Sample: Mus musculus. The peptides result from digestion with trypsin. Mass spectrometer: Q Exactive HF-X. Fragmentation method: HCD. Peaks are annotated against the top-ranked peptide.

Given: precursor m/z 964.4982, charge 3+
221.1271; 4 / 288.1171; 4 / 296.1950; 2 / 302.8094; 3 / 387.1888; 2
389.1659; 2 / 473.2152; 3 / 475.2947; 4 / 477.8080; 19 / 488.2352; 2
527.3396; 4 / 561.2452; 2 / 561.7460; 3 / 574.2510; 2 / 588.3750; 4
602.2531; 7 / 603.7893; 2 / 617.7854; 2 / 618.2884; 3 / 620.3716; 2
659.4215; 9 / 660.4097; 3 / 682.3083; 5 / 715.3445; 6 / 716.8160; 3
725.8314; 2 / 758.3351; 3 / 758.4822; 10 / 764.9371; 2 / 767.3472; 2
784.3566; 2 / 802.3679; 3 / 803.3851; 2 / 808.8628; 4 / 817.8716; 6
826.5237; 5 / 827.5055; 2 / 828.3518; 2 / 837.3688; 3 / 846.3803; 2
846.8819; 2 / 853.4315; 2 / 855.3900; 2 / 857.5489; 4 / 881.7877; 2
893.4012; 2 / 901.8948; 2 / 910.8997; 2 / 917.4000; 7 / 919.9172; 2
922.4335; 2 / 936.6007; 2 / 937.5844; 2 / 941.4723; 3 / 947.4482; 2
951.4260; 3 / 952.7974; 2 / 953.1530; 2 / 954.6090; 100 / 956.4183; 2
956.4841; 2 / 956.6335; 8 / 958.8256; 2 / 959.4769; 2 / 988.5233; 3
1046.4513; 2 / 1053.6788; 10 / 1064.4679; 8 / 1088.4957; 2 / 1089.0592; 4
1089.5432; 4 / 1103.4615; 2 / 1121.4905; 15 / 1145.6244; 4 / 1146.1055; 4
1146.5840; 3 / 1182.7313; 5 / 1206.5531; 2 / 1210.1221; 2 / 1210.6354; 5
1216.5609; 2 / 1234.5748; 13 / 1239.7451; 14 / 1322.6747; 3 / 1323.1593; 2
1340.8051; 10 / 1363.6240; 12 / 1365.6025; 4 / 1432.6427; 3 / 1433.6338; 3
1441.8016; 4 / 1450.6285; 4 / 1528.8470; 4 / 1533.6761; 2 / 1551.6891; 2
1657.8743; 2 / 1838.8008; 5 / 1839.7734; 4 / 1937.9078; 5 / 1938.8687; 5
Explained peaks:
- a2, 221.1271
- internal TGE, 288.1171
- internal VPV, 296.1950
- internal GLES, 387.1888
- internal TTGE, 389.1659
- b4, 473.2152
- y4, 475.2947
- y9++, 477.8080
- y10++, 527.3396
- b10++, 561.2452
- b10++ isotope, 561.7460
- y5, 588.3750
- b5, 602.2531
- b11++, 617.7854
- b11++ isotope, 618.2884
- y12++, 620.3716
- y6, 659.4215
- b12++, 682.3083
- b6, 715.3445
- b13-H2O++, 716.8160
- b13++, 725.8314
- y7, 758.4822
- y15++, 764.9371
- b14-H2O++, 767.3472
- b7-H2O, 784.3566
- b7, 802.3679
- b15-H2O++, 817.8716
- b16-H2O++, 846.3803
- b16-H2O++ isotope, 846.8819
- b16++, 855.3900
- y8, 857.5489
- y25+++, 881.7877
- b17-H2O++, 910.8997
- b8, 917.4000
- b17++, 919.9172
- y9-H2O, 936.6007
- y9-NH3, 937.5844
- y9, 954.6090
- precursor-NH3+++, 958.8256
- b9-H2O, 1046.4513
- y10, 1053.6788
- b9, 1064.4679
- y21++, 1089.0592
- b10-H2O, 1103.4615
- b10, 1121.4905
- y22++, 1145.6244
- y11, 1182.7313
- y23++, 1210.1221
- b11-H2O, 1216.5609
- b11, 1234.5748
- y12, 1239.7451
- y13, 1340.8051
- b12, 1363.6240
- b13-H2O, 1432.6427
- b13-H2O isotope, 1433.6338
- b13, 1450.6285
- y15, 1528.8470
- b14-H2O, 1533.6761
- b14, 1551.6891
- b17, 1838.8008
- b18, 1937.9078
Best hit: TFSHELSDFGLESTTGEVPVVAIRTAK 99%
Error: +0.5 ppm
Intensity explained: 77%
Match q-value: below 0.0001
Source protein: Protein disulfide-isomerase A3 (Pdia3, P27773)
Protein's organism: Mus musculus
Measured neutral mass: 2890.473 Da
Residues whose order the peaks leave open: T1-F2, S3-H4, R24-K27